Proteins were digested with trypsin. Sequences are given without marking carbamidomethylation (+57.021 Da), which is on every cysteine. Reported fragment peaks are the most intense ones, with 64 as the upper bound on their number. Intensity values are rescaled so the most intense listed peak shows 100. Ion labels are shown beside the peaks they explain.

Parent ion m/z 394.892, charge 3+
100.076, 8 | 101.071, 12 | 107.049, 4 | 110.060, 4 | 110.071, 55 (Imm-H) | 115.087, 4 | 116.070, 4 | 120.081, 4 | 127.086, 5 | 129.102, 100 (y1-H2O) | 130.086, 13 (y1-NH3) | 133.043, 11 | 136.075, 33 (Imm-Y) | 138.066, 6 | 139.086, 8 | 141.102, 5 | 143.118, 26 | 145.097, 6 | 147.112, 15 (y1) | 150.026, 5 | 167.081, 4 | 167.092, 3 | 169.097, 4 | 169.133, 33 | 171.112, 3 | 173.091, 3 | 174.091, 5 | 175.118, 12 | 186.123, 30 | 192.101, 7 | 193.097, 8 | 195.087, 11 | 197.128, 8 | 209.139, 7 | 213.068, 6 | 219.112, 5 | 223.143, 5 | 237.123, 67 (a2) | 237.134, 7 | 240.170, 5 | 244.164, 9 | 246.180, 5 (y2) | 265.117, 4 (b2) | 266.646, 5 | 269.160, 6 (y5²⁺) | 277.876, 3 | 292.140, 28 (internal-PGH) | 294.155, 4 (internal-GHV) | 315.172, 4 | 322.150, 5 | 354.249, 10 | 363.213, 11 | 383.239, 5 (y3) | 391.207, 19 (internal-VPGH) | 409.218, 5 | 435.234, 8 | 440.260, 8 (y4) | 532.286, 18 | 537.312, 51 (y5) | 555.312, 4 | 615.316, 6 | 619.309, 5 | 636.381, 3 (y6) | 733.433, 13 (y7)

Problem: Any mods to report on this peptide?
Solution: No.

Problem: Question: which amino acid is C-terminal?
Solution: K (lysine).

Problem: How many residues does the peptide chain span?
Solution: Number of residues: 11.

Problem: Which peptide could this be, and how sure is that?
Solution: TYGKPVPGHVK
Probability: 99%

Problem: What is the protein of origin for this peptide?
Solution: Alpha-1-inhibitor 3 (A1i3, P14046), residues 255 to 265; number of other genes with the same peptide: 2.